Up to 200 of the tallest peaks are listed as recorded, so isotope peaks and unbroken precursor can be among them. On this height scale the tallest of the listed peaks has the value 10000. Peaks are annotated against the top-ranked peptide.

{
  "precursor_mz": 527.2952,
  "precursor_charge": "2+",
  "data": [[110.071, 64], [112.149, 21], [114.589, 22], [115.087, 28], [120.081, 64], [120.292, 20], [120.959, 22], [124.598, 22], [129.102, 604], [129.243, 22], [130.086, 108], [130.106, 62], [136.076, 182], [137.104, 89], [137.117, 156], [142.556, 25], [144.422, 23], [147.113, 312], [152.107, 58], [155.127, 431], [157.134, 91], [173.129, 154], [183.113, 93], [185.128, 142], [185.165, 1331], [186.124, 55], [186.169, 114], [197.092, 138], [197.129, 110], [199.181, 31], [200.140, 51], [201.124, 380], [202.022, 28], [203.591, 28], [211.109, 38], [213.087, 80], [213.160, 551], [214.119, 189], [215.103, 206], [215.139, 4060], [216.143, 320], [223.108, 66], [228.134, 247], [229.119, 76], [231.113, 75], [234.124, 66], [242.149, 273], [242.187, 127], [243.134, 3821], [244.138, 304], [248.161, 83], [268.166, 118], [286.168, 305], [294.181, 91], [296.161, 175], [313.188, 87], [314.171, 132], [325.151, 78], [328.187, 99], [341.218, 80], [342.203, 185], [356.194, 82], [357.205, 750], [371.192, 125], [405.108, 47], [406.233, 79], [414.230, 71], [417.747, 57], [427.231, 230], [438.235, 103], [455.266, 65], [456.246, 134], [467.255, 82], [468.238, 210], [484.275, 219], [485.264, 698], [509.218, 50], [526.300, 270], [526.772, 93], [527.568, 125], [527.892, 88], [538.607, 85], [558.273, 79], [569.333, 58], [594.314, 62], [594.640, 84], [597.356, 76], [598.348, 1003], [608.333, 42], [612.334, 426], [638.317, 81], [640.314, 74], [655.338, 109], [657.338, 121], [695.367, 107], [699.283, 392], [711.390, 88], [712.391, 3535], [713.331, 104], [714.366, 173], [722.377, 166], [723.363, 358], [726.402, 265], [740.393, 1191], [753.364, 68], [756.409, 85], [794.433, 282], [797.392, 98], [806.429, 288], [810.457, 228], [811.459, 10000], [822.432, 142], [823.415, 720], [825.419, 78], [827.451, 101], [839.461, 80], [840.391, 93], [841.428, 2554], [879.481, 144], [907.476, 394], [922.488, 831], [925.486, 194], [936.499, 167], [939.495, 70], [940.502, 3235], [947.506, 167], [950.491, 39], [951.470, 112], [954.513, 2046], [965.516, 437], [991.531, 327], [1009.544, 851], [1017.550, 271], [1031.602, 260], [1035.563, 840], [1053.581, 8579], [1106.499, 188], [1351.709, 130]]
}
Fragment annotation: y(1) 155.127 | y(2) 286.168 | y(3) 357.205 | y(4) 485.264 | y(5) 598.348 | y(6) 712.391 | y(7) 811.459 | y(7) 2+ 406.233 | y(8) 940.502 | b(2) 243.134 | b(3) 342.203 | b(4) 456.246 | b(5) 569.333 | y(1)-H2O 137.117 | y(4)-H2O 467.255 | y(4)-NH3 468.238 | y(6)-NH3 695.367 | y(7)-NH3 794.433 | y(8)-H2O 922.488 | b(4)-H2O 438.235 | a(2) 215.139 | precursor 1053.581 | internal-VN-CO 186.124 | internal-NL-CO 200.140 | internal-EV-CO 201.124 | internal-EV-H2O 211.109 | internal-VN 214.119 | internal-NL 228.134 | internal-EV 229.119 | internal-LQ 242.149 | internal-LQA 313.188 | internal-NLQ 356.194 | internal-NLQA 427.231 | internal-VNLQ 455.266 | a(2) isotope 216.143 | b(2) isotope 244.138
Candidates, best first: {"LEVNLQAMK[+8.0142]": 0.99}
Mods: a heavy SILAC label on K9
Chemical formula: C39[13C]6H80N10[15N]2O14S
Theoretical neutral mass: 1052.5780 Da
Error: -2.0 ppm
Intensity explained: 65%
Backbone bonds with an ion: 8 of 8
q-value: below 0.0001
Taxon: Homo sapiens

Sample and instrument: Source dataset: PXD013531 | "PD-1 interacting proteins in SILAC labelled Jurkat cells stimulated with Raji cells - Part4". The material is from Homo sapiens. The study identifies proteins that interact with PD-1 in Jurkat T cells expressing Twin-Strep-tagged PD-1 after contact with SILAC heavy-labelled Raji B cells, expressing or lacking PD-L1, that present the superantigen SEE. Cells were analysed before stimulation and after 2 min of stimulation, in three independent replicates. The sample: strain: Jurkat T cells with heavy-labelled Raji B cells; material: PD-1-OST affinity-purified complexes from cell lysate; extract: Strep-Tactin affinity purification. For digestion, trypsin was used. Instrument | Orbitrap Fusion Lumos. Fragment m/z values are singly charged equivalents where a charge could be assigned, and as recorded otherwise.